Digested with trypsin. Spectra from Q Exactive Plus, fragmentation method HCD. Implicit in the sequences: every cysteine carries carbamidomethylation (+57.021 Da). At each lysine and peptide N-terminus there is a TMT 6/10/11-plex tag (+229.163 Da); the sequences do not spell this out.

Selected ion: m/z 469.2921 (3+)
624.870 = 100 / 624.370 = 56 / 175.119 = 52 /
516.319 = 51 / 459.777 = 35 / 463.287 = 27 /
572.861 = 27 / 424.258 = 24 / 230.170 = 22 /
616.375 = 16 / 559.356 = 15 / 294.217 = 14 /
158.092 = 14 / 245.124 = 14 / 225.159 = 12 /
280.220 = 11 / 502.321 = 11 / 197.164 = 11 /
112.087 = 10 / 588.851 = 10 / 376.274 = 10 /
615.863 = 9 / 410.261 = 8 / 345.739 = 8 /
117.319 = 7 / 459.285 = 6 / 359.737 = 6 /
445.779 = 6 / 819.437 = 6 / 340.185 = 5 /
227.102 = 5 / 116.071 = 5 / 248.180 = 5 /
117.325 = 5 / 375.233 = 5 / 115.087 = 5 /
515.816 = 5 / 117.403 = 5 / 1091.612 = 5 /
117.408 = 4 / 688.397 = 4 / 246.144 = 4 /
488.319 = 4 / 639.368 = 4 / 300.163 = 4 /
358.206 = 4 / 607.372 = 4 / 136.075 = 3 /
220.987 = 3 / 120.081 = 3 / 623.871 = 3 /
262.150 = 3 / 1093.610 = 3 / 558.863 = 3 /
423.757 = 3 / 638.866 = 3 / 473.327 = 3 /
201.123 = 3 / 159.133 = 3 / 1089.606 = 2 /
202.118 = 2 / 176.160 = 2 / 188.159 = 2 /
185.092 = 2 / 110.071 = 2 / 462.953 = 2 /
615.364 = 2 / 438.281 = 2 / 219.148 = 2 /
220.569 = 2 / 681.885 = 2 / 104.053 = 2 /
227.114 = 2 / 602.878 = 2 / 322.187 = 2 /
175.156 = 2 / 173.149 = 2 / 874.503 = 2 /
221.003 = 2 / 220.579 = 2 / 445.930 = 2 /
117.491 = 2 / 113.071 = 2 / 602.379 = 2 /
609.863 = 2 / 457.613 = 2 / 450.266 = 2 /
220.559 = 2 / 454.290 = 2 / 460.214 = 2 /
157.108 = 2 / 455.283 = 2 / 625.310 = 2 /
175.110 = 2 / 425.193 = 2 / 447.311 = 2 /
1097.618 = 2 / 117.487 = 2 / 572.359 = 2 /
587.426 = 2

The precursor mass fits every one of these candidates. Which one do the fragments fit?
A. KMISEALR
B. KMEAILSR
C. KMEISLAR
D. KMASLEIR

B, which is KMEAILSR. b and y ions that find a matching peak: 7 for A, 15 for B, 9 for C and 7 for D.

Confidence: 99%
Assigned peaks:
| m/z | ion |
|---|---|
| 104.053 | imm M |
| 112.087 | imm R-NH3 |
| 157.108 | y1-H2O |
| 158.092 | y1-NH3 |
| 175.119 | y1 |
| 201.123 | internal LS |
| 230.170 | tag ion |
| 245.124 | y2-NH3 |
| 262.150 | y2 |
| 294.217 | b1^2 |
| 358.206 | y3-NH3 |
| 359.737 | b2^2 |
| 375.233 | y3 |
| 424.258 | b3^2 |
| 459.777 | b4^2 |
| 463.287 | prec-H2O^3 |
| 488.319 | y4 |
| 516.319 | b5^2 |
| 559.356 | y5 |
| 572.861 | b6^2 |
| 587.426 | b1 |
| 607.372 | b7-H2O^2 |
| 616.375 | b7^2 |
| 688.397 | y6 |
| 819.437 | y7 |